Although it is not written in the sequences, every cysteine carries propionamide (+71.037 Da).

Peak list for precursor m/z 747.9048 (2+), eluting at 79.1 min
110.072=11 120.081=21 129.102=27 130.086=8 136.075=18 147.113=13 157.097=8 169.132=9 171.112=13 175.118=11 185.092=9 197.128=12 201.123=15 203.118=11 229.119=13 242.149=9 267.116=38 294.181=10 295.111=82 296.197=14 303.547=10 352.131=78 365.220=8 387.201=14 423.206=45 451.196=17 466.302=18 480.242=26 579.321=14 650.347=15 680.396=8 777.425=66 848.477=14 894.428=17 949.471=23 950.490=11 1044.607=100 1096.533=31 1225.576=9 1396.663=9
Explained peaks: 147.11 = y1 +K, 294.18 = y2 +F, 365.22 = y3 +A, 480.24 = y4 +N[Deamidated], 579.32 = y5 +V, 650.35 = y6 +A, 848.48 = y8 +VV, 1044.61 = y10 +PV, 295.11 = b2 +M[Oxidation]F, 352.13 = b3 +G, 451.20 = b4 +V, 129.10 = y1-H2O, 130.09 = y1-NH3, 387.20 = b4-CH4SO, 267.12 = a2, 423.21 = a4, 157.10 = GV internal, 169.13 = VP-CO internal, 171.11 = VA internal, 197.13 = VP internal, 296.20 = VPV internal, 466.30 = PVVVA internal, 120.08 = imm(F)
Candidate peptides:
- M[Oxidation]FGVPVVVAVN[Deamidated]AFK 0.99
Elemental formula: C71H111N15O18S
Monoisotopic mass: 1493.7952 Da
Explained intensity: 68%
Protein: C-1-tetrahydrofolate synthase, cytoplasmic (MTHFD1, A4FUD0)
Order taken from the database: M1-F2, P5-V6

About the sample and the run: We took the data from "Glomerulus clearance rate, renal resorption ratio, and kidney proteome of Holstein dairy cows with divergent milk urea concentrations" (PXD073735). organism=Bos taurus. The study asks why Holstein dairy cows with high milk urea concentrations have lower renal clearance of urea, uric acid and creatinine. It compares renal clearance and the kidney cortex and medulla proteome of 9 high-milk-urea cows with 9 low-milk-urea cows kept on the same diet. Peptides were produced with trypsin as the protease. Recorded on Q Exactive HF.